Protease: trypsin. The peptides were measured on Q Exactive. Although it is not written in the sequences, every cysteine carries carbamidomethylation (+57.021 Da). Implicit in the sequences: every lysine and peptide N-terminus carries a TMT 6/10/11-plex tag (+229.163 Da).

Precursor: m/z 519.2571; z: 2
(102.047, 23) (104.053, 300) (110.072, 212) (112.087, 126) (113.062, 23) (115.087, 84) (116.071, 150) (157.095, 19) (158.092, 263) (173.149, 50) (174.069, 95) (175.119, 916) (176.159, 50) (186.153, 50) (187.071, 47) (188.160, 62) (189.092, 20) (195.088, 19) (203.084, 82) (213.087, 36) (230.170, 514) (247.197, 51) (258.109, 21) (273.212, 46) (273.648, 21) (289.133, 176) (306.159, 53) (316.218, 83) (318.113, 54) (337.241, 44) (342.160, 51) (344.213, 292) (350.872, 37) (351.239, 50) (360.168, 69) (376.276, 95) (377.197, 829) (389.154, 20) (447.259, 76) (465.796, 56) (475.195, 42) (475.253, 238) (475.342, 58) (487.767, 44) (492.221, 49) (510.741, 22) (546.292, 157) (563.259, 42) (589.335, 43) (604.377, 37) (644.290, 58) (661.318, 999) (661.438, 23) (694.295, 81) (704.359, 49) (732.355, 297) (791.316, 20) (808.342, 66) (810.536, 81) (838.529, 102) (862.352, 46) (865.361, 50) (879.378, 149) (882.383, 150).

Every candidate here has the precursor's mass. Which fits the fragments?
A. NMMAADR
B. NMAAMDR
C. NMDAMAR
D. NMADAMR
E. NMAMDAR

D, sequence NMADAMR.

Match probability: 99%
Matched peaks: 175.119 = y1, 306.159 = y2, 377.197 = y3, 492.221 = y4, 563.259 = y5, 694.295 = y6, 344.213 = b1, 475.253 = b2, 546.292 = b3, 661.318 = b4, 732.355 = b5, 158.092 = y1-17, 289.133 = y2-17, 360.168 = y3-17, 475.195 = y4-17, 644.290 = b4-17, 316.218 = a1, 447.259 = a2, 704.359 = a5, 510.741 = precursor-17^2+, 187.071 = int(AD), 203.084 = int(MA), 258.109 = int(ADA), 318.113 = int(MAD), 104.053 = imm(M), 112.087 = imm(R-17), 230.170 = cleaved tag